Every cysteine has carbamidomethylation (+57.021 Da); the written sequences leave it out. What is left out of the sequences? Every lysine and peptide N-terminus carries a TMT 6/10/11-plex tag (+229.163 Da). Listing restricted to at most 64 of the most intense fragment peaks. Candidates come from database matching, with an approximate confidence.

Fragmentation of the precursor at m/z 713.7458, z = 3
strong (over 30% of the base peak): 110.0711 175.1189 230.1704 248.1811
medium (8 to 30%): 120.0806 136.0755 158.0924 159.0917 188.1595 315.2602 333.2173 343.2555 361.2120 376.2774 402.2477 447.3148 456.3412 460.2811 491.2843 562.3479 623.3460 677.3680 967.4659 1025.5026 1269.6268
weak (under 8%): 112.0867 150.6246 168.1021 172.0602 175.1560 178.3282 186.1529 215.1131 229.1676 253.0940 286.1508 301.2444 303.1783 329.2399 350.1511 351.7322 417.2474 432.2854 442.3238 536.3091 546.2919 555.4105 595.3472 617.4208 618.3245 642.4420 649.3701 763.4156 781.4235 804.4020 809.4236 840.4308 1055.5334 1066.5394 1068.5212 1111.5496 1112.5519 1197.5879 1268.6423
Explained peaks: 175.1189 = y1, 417.2474 = y3, 546.2919 = y4, 343.2555 = b1, 456.3412 = b2, 158.0924 = y1-NH3, 286.1508 = y2-H2O, 315.2602 = a1, 110.0711 = Imm-H, 112.0867 = Imm-R-NH3, 230.1704 = tag ion
Potential peptides:
1. LLHSLDQAKEELER (90%)
Precursor mass error: +2.5 ppm
Taxon: Homo sapiens
Precursor neutral mass: 2138.216 Da
Likely also present: MVYWTDVAGR (2+, m/z 713.87): 303.1783 = y3, 402.2477 = y4, 460.2811 = b2, 618.3245 = y6, 623.3460 = b3, 804.4020 = y7, 809.4236 = b4, 967.4659 = y8, 1025.5026 = b6, 1066.5394 = y9

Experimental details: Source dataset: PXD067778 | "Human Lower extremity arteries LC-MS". In terms of species, the sample is from Homo sapiens. For digestion, trypsin was used. Fragment spectra were generated by HCD and measured on TripleTOF 5600.